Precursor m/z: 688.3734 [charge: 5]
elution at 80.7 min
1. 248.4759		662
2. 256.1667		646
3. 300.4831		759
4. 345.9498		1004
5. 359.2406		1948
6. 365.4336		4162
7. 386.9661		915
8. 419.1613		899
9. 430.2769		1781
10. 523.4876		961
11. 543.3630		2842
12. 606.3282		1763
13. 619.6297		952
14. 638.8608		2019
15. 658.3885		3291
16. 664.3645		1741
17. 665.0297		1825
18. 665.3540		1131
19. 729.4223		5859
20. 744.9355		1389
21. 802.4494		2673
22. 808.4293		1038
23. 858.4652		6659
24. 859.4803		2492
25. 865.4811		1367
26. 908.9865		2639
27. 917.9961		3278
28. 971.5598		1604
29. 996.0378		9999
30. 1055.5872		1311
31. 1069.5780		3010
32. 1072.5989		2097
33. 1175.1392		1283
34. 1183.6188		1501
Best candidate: IRVHILTDGRDVLDGSSVGFVETLEADLAALR
Confidence: 0.90
PTMs: none
Ions assigned: 256.1667 [internal-LAA] | 359.2406 [y3] | 430.2769 [y4] | 543.3630 [y5] | 638.8608 [b11^2+] | 658.3885 [y6] | 664.3645 [b19^3+] | 729.4223 [y7] | 744.9355 [b13^2+] | 802.4494 [b14^2+] | 858.4652 [y8] | 865.4811 [b16-H2O^2+] | 908.9865 [b17-H2O^2+] | 917.9961 [b17^2+] | 971.5598 [y9] | 996.0378 [b19^2+] | 1055.5872 [y10-NH3] | 1069.5780 [b20^2+] | 1072.5989 [y10] | 1183.6188 [b22^2+]

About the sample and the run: Sample origin: Arabidopsis thaliana. 2-week-old seedlings ground in liquid nitrogen, extracted in SPII+ buffer, anti-FLAG M2 or RFP-trap magnetic bead IP; digested peptides run on an Ultimate 3000 nanoLC with a 90 min gradient on a Q Exactive; Proteome Discoverer search against Araport11. Sample conditions: strain: Col-0; material: seedlings; time: 2 weeks old. The sample was digested using trypsin. Fragmentation: HCD; instrument: Q Exactive.